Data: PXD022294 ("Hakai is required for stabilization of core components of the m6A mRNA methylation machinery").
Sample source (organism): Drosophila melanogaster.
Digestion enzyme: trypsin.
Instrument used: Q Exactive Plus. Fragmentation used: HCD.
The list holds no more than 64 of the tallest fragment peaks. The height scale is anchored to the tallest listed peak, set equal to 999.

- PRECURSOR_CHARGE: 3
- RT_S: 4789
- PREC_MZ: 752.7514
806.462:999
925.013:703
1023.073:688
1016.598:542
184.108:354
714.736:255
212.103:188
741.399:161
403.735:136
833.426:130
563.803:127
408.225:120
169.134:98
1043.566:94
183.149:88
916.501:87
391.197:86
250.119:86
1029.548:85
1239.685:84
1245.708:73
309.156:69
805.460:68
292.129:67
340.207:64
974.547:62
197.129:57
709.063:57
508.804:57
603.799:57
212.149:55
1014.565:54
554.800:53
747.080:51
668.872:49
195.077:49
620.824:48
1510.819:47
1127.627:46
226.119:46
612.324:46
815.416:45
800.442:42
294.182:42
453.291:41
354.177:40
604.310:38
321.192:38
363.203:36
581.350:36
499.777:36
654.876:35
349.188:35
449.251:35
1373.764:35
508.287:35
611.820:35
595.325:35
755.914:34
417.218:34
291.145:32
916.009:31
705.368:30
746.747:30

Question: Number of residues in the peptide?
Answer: Number of residues: 20.

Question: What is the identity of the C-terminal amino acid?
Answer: Residue: lysine (K).

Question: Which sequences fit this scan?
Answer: NPPVPQLHQTQPIPQQLQGK(+8.01)
ID confidence: near certain, 99%
Lower-ranked matches: -

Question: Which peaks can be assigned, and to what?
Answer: y2 at 212.149 | y3 at 340.207 | y4 at 453.291 | y5 at 581.350 | y7 at 806.462 | y7 2+ at 403.735 | y9 at 1016.598 | y9 2+ at 508.804 | y11 at 1245.708 | y12 at 1373.764 | y13 at 1510.819 | y13 2+ at 755.914 | y16 2+ at 925.013 | y17 2+ at 974.547 | y18 2+ at 1023.073 | y19 3+ at 714.736 | b2 at 212.103 | b3 at 309.156 | b4 at 408.225 | b11 2+ at 620.824 | y10-NH3 at 1127.627 | y16-H2O 2+ at 916.009 | y16-NH3 2+ at 916.501 | y18-NH3 2+ at 1014.565 | b2-NH3 at 195.077 | b3-H2O at 291.145 | b3-NH3 at 292.129 | b4-NH3 at 391.197 | b11-H2O 2+ at 611.820 | a2 at 184.108 | prec-H2O 3+ at 746.747 | prec-NH3 3+ at 747.080 | PV-CO internal at 169.134 | PV internal at 197.129 | PQ internal at 226.119 | PPV internal at 294.182 | PQQ internal at 354.177 | PQLHQT internal at 705.368 | b11-H2O 2+ isotope at 612.324